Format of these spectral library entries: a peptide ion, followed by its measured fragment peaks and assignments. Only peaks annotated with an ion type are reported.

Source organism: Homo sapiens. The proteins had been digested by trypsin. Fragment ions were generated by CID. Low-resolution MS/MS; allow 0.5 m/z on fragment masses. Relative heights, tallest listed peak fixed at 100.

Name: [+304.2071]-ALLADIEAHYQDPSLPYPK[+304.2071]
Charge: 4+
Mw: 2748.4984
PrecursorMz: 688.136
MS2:
• 274.64 13 y2^2
• 404.91 48 y4^2
• 451.37 9 y1
• 452.39 1 y1+i
• 548.44 71 y2
• 549.40 12 y2+i
• 711.58 4 y3
• 712.59 1 y3+i
• 765.65 6 b11^2
• 808.61 14 y4
• 809.64 5 y4+i
• 823.15 16 b12^2
• 906.21 22 b14-H2O^2
• 915.02 7 b14^2
• 962.52 15 b15-H2O^2
• 971.57 100 b15^2
$$$$
Confidence: 0.99